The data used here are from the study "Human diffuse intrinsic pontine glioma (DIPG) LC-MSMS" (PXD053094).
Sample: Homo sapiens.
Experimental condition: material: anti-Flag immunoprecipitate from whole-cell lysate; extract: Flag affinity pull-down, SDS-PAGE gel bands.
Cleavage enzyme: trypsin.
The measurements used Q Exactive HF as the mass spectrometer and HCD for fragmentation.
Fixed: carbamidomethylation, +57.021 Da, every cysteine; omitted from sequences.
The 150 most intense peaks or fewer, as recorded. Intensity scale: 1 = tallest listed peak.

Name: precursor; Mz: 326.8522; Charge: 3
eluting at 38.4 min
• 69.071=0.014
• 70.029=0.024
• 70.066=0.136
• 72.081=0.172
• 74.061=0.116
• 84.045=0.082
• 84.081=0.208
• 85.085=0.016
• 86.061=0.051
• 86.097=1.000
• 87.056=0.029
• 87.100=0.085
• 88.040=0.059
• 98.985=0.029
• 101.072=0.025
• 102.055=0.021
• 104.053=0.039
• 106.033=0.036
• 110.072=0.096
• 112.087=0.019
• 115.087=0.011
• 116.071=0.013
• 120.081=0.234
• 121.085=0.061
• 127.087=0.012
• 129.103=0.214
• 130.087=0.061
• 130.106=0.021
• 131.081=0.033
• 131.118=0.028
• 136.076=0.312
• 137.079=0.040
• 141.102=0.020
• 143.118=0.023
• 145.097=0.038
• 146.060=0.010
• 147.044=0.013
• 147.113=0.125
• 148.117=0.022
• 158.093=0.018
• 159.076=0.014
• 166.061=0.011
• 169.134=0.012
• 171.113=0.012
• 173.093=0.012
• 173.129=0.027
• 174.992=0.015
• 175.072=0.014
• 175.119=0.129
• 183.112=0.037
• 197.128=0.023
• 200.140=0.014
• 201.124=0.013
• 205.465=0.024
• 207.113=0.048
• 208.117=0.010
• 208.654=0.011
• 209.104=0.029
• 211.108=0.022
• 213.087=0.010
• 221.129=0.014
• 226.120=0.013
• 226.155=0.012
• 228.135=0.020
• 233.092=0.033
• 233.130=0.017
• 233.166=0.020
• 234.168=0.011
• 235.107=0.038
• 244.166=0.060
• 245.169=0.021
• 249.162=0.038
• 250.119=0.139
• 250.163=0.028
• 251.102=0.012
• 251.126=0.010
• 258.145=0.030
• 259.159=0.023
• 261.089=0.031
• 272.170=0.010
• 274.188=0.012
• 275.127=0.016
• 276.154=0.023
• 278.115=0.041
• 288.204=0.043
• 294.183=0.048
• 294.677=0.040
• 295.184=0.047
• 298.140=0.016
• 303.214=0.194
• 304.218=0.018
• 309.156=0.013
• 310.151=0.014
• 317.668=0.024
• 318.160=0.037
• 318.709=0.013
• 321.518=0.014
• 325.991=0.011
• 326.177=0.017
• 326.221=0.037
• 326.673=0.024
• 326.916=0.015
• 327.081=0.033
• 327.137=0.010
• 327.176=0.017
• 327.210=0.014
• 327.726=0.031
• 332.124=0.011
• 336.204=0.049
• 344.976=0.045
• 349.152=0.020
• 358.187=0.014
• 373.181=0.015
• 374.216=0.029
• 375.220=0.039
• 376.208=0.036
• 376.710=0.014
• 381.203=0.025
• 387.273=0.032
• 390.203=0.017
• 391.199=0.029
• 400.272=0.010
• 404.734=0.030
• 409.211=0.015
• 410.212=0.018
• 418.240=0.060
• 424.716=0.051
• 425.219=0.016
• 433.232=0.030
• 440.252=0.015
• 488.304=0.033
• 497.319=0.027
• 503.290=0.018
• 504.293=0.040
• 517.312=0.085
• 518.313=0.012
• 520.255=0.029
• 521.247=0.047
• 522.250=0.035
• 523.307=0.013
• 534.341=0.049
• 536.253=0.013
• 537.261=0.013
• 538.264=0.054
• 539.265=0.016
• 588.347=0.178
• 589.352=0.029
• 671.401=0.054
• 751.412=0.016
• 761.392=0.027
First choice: LNYAVDKR (prob. 99%)
Calculated monoisotopic mass: 977.5294 Da
Share of listed intensity explained: 48%
Bond coverage: 7 of 7
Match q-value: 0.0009
From protein: ESF1 homolog (ESF1, Q9H501)
Position in protein: 49-56
Measured neutral mass: 977.535 Da
Order taken from the database: none
Fragment assignments:
mz,ion
86.097,Imm-L/I
136.076,Imm-Y
84.081,Imm-K-NH3
303.214,y2
588.347,y5
72.081,Imm-V
250.119,int. NY-CO
175.119,y1
87.100,Imm-L/I+i
517.312,y4
418.240,y3
88.040,Imm-D
424.716,y7-NH3^2
207.113,int. YA-CO
278.115,int. NY
137.079,Imm-Y+i
294.677,y5^2
235.107,int. YA
376.208,y6^2
433.232,y7^2
589.352,y5+i
87.056,Imm-N
391.199,b3
259.159,y4^2
143.118,int. AV-CO
211.108,b2-NH3
349.152,int. NYA
228.135,b2
112.087,Imm-R-NH3
158.093,y1-NH3
304.218,y2+i
751.412,y6
85.085,Imm-K-NH3+i
425.219,y7-NH3^2+i
200.140,a2
376.710,y6^2+i
518.313,y4+i
171.113,int. AV
208.117,int. YA-CO+i